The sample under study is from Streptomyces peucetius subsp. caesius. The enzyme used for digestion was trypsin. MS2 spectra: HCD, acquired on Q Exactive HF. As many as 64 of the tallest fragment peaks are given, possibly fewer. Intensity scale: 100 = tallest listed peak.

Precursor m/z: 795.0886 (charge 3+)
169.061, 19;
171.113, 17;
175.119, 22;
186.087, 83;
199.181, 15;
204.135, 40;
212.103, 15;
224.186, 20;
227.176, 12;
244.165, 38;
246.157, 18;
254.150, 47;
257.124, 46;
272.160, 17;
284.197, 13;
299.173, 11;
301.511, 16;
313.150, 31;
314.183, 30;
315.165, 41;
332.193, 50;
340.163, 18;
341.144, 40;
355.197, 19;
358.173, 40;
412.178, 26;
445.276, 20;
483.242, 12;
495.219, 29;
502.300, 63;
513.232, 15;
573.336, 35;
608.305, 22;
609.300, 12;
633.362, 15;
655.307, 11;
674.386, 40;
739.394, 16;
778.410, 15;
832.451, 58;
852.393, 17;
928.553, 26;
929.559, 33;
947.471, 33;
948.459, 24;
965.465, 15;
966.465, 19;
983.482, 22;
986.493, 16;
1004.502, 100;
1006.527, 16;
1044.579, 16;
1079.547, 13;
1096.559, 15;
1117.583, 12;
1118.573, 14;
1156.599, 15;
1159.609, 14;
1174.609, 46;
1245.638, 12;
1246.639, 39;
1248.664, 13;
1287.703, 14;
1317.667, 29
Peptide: ANATPENATILLGLGDGTTAGIQGK
Match probability: 99%
Mods: none
Calculated mass: 2382.2391 Da
Intensity explained: 63%
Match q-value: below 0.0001
Residues the ladder does not order: P5-I10, G17-T18, G24-K25
Fragment annotation:
m/z 169.061: b2-NH3
m/z 171.113: int LG
m/z 186.087: b2
m/z 199.181: int IL-CO
m/z 204.135: y2
m/z 227.176: int IL
m/z 257.124: b3
m/z 284.197: int LLG
m/z 299.173: int GIQ
m/z 314.183: y3-H2O
m/z 315.165: y3-NH3
m/z 332.193: y3
m/z 340.163: b4-H2O
m/z 341.144: b4-NH3
m/z 358.173: b4
m/z 445.276: y4
m/z 502.300: y5
m/z 513.232: int PENAT
m/z 573.336: y6
m/z 674.386: y7
m/z 832.451: y9
m/z 852.393: b9-H2O
m/z 947.471: y10
m/z 965.465: b10-H2O
m/z 966.465: b10-NH3
m/z 983.482: b10
m/z 986.493: y11-H2O
m/z 1004.502: y11
m/z 1079.547: b11-NH3
m/z 1096.559: b11
m/z 1117.583: y12
m/z 1156.599: y24^2
m/z 1174.609: y13
m/z 1248.664: b13-H2O
m/z 1287.703: y14